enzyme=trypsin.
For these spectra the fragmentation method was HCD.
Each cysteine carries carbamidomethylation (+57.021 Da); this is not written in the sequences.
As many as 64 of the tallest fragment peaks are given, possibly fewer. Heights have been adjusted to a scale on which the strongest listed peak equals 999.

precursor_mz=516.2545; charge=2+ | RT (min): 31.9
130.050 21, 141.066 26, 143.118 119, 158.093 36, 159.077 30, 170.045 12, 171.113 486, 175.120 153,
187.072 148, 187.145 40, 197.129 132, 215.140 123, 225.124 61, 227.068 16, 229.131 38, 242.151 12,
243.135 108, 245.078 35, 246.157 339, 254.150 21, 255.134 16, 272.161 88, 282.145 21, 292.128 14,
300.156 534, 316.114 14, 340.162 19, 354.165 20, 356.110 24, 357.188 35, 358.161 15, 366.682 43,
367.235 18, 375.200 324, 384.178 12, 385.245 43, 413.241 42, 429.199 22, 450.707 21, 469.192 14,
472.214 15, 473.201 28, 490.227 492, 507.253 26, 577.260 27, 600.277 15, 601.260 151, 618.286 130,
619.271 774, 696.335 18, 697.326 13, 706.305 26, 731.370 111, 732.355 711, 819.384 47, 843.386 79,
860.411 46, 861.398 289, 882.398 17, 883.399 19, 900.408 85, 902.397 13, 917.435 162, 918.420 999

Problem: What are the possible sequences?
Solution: LGELQ(deam)DEAR - confident, 99%

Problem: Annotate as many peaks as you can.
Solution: y1 at 175.120, y2 at 246.157, y3 at 375.200, y4 at 490.227, y5 at 619.271, y6 at 732.355, y6^2 at 366.682, y7 at 861.398, y8 at 918.420, b2 at 171.113, b3 at 300.156, b4 at 413.241, y1-NH3 at 158.093, y2-NH3 at 229.131, y3-H2O at 357.188, y4-H2O at 472.214, y4-NH3 at 473.201, y5-H2O at 601.260, y7-H2O at 843.386, y8-H2O at 900.408, y8-H2O^2 at 450.707, b3-H2O at 282.145, a2 at 143.118, a3 at 272.161, a4 at 385.245, parent-H2O^2 at 507.253, GE-CO internal at 159.077, GE internal at 187.072, EL-CO internal at 215.140, EL-H2O internal at 225.124, EL internal at 243.135, Q(deam)D internal at 245.078, DEA internal at 316.114, LQ(deam)D internal at 358.161, GELQ(deam) internal at 429.199

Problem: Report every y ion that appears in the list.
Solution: y1, y2, y3, y4, y5, y6, y7 and y8.

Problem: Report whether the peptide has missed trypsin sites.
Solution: No missed sites.

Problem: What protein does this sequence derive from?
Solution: TIR domain-containing adapter molecule 1 (TICAM1, Q8IUC6), residues 133 to 141.